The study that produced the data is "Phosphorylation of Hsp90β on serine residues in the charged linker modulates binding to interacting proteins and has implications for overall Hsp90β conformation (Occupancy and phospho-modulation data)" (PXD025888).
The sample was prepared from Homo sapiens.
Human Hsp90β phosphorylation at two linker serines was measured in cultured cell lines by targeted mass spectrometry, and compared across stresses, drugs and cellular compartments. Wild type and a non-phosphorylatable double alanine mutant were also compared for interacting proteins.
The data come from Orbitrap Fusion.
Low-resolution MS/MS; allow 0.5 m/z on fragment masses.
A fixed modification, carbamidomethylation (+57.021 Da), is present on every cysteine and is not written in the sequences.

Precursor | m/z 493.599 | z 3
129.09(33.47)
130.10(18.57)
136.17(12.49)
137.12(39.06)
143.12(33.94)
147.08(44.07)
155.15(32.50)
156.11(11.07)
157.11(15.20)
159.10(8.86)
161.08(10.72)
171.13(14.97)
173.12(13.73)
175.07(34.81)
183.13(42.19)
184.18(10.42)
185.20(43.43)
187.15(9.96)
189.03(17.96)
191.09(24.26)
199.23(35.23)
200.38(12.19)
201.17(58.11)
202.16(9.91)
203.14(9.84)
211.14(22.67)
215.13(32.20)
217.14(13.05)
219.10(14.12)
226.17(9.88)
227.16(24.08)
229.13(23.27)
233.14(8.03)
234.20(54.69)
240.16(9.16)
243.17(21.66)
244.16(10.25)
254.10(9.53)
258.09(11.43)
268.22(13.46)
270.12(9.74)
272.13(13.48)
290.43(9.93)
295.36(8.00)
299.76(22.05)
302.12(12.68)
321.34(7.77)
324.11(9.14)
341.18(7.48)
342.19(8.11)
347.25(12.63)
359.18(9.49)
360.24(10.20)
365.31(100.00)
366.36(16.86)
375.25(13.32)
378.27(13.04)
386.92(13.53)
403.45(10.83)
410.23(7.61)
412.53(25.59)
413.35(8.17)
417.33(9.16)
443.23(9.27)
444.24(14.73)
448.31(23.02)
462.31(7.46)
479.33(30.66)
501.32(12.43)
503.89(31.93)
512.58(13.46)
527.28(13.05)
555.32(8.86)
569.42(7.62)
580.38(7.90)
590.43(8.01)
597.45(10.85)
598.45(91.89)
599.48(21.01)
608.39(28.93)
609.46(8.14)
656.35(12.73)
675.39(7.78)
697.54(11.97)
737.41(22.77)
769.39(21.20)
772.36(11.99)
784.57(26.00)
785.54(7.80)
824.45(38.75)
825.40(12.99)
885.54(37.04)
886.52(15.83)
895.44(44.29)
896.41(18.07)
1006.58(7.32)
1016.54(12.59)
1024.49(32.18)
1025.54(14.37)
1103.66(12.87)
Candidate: EVLLEASEETGK[+8.0142]R[+10.0083], very high
Molecular formula: C49[13C]12H105N11[15N]6O24; Bonds covered: 12 of 12; Protein match: Unconventional prefoldin RPB5 interactor 1 (URI1, O94763); Residues: 510-522; Precursor neutral mass: 1477.775 Da
Peaks accounted for: 185.20: y1+ | 321.34: y2+ | 378.27: y3+ | 479.33: y4+ | 608.39: y5+ | 737.41: y6+ | 824.45: y7+ | 895.44: y8+ | 448.31: y8++ | 1024.49: y9+ | 569.42: y10++ | 675.39: y12++ | 229.13: b2+ | 342.19: b3+ | 462.31: y4-NH3+ | 1006.58: y9-H2O+ | 211.14: b2-H2O+ | 201.17: a2+ | 360.24: y3-H2O+ or y6-H2O++ | 609.46: y5+ M+1 | 825.40: y7+ M+1 | 896.41: y8+ M+1 | 1025.54: y9+ M+1